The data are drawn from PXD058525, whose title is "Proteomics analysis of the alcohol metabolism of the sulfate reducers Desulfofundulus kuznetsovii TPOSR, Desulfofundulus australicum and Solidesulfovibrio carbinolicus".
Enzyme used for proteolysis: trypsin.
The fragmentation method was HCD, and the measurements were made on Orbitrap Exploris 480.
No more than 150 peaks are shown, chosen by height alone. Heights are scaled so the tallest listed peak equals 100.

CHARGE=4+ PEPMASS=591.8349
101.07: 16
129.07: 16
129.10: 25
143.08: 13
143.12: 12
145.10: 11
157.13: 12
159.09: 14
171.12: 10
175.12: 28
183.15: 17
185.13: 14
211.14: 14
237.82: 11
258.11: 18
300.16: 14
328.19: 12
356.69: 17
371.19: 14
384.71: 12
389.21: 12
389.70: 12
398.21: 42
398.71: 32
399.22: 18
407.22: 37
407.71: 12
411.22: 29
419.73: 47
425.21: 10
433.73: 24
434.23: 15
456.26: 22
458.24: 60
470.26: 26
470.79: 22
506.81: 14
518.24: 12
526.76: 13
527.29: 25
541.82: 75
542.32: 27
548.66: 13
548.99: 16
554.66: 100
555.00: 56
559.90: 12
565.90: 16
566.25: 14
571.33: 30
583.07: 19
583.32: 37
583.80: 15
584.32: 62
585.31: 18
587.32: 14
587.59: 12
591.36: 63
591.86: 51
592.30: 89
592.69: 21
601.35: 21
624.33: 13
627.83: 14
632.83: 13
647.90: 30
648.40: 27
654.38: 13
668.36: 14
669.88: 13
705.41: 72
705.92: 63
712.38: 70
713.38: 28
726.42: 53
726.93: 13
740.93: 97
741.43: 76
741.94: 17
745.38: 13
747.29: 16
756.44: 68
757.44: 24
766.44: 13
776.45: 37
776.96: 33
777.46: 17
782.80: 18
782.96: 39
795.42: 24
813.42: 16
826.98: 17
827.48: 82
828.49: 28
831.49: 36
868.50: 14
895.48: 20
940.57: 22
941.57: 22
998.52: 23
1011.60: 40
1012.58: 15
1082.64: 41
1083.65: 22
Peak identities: Imm-Q 101.07, int(AG) 129.07, int(AA) 143.08, int(VA-CO) 143.12, int(AL-CO) 157.13, int(VA) 171.12, y1+ 175.12, int(LP-CO) 183.15, int(AL) 185.13, int(LP) 211.14, int(ADL) 300.16, b7++ 356.69, b8-H2O++ 398.21, b8-H2O++ isotope 398.71, b8++ 407.22, b9-H2O++ 433.73, b9-H2O++ isotope 434.23, b4+ 456.26, y4+ 458.24, y9++ 470.79, b11-H2O++ 526.76, b5+ 527.29, y11++ 541.82, y11++ isotope 542.32, y5+ 571.33, b12-NH3++ 583.80, b6+ 584.32, b6+ isotope 585.31, precursor-H2O++++ 587.32, b13-H2O++ 632.83, y13++ 647.90, y13++ isotope 648.40, b14-H2O++ 668.36, y14++ 705.41, y14++ isotope 705.92, b7+ 712.38, b7+ isotope 713.38, y15++ 740.93, y15++ isotope 741.43, y7+ 756.44, y7+ isotope 757.44, y16++ 776.45, b8-H2O+ 795.42, b8+ 813.42, y17++ 826.98, y8+ 827.48, y8+ isotope 828.49, y9+ 940.57, y9+ isotope 941.57, y10+ 1011.60, y11+ 1082.64, y11+ isotope 1083.65
Ranking: {"LRGEAGQTAADLVAALAGKLPADR": "99%"}
Formula: C101H174N32O33
Calculated mass: 2363.2921 Da
Mass error: +7.8 ppm
Share of listed intensity explained: 57%
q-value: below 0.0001
Measured neutral mass: 2363.310 Da